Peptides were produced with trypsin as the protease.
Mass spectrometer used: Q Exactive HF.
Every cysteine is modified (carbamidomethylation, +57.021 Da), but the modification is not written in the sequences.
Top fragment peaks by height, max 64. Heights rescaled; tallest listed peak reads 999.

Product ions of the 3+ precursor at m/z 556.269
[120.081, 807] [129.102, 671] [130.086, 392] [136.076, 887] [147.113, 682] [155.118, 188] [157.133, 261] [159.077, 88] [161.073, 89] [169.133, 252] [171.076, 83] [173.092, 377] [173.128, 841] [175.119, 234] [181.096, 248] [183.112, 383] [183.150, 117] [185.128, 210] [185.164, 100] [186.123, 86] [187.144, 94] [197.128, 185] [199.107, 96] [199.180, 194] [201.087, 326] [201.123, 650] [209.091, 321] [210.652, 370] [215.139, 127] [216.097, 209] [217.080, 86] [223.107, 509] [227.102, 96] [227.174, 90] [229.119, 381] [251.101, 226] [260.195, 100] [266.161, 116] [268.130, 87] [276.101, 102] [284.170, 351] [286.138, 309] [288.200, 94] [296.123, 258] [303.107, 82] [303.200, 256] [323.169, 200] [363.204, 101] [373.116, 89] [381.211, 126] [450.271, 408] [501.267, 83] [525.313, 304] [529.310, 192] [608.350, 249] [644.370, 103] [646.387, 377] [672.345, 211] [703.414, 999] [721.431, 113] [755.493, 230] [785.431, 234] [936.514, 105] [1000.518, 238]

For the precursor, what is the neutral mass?
1665.785 Da, i.e. (m/z − 1.00728) × 3.

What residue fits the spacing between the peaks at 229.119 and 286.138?
Gap of 57.019 observed, consistent with residue mass 57.021 for glycine (G).

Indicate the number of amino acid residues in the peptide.
Peptide length = 15 residues.

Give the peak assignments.
- y1-H2O, 129.10
- y1-NH3, 130.09
- imm(Y), 136.08
- y1, 147.11
- a2, 201.12
- b2, 229.12
- y2-H2O, 266.16
- b3-H2O, 268.13
- int(GMS), 276.10
- y2, 284.17
- b3, 286.14
- y5, 525.31
- y6-CH4SO, 608.35
- y6, 672.35
- y7-CH4SO, 721.43
- y7, 785.43
- y9-CH4SO, 936.51
- y9, 1000.52

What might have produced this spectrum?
{"LDGMSYSQLM[Oxidation]GALHK": "very high"}